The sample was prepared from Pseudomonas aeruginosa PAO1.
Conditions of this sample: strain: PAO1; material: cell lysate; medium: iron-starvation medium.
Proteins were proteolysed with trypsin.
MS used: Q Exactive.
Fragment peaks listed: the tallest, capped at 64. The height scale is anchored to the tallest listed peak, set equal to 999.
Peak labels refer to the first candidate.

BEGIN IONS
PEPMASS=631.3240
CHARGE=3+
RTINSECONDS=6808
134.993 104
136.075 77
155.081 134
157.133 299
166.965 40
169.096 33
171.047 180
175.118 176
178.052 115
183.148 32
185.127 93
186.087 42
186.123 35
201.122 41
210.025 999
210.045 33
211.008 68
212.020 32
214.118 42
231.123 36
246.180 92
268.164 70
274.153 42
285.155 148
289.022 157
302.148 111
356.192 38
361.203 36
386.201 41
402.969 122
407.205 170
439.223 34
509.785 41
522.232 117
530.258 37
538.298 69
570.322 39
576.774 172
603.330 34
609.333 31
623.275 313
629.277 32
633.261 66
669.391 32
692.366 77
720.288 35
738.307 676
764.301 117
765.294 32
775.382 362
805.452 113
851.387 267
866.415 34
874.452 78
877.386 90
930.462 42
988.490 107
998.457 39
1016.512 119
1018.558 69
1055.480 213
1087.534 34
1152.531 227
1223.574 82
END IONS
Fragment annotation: {"738.307": "y(6)", "623.275": "y(5)", "157.133": "a(2)", "851.387": "y(7)", "1152.531": "y(10)", "1055.480": "y(9)", "175.118": "y(1)", "576.774": "y(10)^2", "407.205": "y(3)", "285.155": "internal VNA", "155.081": "internal PG", "522.232": "y(4)", "302.148": "internal PGF", "185.127": "b(2)", "1223.574": "y(11)", "268.164": "b(3)-18", "214.118": "internal VN", "186.087": "internal NA", "386.201": "internal TVNA", "201.122": "internal TV", "570.322": "b(6)", "998.457": "y(8)", "356.192": "internal NAVA", "530.258": "internal PGFID", "186.123": "internal VN-28", "169.096": "internal AP", "669.391": "b(7)"}
Top candidate: AITVNAVAPGFIDTDMTR
Conf.: 0.99
Not ruled out: none in contention
Formula: C82H134N22O27S; Precursor error: -0.4 ppm; Cleavages seen: 12 of 17; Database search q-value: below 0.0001; Source protein: 3-oxoacyl-[acyl-carrier-protein] reductase FabG (fabG, O54438); Protein's organism: Pseudomonas aeruginosa; Observed mass: 1890.950 Da; Order not fixed by the main ion series: A1-I2, T3-A6, M16-T17